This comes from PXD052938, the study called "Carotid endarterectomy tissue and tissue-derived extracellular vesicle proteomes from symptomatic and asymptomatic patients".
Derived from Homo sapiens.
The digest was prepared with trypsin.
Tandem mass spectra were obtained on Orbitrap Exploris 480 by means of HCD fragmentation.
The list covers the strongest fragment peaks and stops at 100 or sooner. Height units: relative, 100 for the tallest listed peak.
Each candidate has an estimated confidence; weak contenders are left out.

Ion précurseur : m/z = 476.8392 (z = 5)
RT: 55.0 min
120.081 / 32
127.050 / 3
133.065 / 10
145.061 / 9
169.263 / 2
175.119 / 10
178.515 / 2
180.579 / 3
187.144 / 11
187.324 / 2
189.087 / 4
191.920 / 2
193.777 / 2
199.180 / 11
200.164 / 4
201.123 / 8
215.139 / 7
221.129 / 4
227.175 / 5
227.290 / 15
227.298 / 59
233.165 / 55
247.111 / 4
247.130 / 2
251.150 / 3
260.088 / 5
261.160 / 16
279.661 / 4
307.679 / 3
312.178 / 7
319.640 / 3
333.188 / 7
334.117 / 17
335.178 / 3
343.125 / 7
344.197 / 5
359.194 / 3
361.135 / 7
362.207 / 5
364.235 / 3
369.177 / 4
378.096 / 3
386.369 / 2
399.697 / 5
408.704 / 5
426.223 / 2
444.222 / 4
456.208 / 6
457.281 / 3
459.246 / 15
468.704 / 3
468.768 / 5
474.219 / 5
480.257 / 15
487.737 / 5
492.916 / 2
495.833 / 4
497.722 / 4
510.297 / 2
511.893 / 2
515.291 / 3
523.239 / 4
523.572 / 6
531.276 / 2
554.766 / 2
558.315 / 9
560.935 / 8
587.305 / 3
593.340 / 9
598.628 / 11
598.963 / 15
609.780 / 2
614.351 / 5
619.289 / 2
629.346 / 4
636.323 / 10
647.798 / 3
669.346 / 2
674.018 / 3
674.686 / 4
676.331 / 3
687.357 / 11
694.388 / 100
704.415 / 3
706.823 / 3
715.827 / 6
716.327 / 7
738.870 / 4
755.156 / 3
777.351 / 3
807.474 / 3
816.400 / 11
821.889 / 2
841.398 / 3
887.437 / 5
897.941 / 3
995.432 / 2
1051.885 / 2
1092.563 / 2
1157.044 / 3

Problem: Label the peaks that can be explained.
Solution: imm(F) (120.08), b2-18 (127.05), b2 (145.06), y1 (175.12), b3 (260.09), y4^2+ (279.66), y2 (312.18), y5-18^2+ (335.18), b4-18 (343.13), b4 (361.14), LLH internal (364.24), y6-18^2+ (399.70), y6^2+ (408.70), y7^2+ (444.22), b5-18 (456.21), y3 (459.25), b5 (474.22), y8^2+ (487.74), y13^3+ (523.24), y13^3+ M+1 (523.57), y4 (558.32), y14^3+ (560.94), b6 (587.31), y15^3+ (598.63), y15^3+ M+1 (598.96), y10-18^2+ (609.78), y16^3+ (636.32), y5-18 (669.35), y17^3+ (674.02), y5 (687.36), y12-18^2+ (706.82), y12^2+ (715.83), y12^2+ M+1 (716.33), y6 (816.40), y7 (887.44)

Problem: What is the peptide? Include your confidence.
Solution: SGDTLLLLHHGDFSAEEVFHR
Est. probability: 99%
Also possible: -
Looks chimeric with: FITIFGTR/2 at m/z 477.77, with b2 (261.16), y3 (333.19), b3 (362.21), y4 (480.26), y5 (593.34), y6 (694.39), y7 (807.47)